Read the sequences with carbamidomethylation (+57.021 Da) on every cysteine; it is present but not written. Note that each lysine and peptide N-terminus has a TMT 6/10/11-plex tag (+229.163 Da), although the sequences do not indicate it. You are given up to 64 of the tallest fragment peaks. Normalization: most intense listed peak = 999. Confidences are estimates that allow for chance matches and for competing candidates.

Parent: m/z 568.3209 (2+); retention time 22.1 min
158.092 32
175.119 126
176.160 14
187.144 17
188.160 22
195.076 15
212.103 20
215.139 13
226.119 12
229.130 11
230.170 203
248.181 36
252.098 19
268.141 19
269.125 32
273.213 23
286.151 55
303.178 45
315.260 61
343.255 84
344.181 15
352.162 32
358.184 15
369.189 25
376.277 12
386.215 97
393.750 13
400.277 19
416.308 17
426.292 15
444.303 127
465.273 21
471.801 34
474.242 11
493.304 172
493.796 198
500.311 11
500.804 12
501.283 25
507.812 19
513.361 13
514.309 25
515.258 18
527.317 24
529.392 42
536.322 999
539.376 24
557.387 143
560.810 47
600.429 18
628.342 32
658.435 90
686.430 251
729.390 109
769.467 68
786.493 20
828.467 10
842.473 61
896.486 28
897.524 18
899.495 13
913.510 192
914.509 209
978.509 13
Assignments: y1 +R (175.119), y2 +Q (303.178), b1 +L (343.255), b2 +T (444.303), b3 +L (557.387), b4 +E (686.430), y1-NH3 (158.092), y2-NH3 (286.151), y3-CH4SO (386.215), y4-CH4SO (515.258), y5-CH4SO (628.342), y6-CH4SO (729.390), b2-H2O (426.292), b3-H2O (539.376), b5-CH4SO (769.467), b6-CH4SO (897.524), a1 (315.260), a2 (416.308), a3 (529.392), a4 (658.435), parent-CH4SO^2+ (536.322), int(TLE) (344.181), whole tag (230.170)
Putative peptide: LTLEM[Oxidation]QR (99%)
Calculated monoisotopic mass: 1134.6270 Da | Precursor error: +0.2 ppm | Matched intensity: 63% | Bond coverage: 6 of 6 | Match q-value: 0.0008 | Precursor neutral mass: 1134.627 Da

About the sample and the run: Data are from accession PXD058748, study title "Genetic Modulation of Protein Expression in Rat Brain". The material is from Rattus norvegicus. The sample: material: whole brain. Cleavage enzyme: trypsin. These are HCD spectra acquired on Orbitrap Fusion.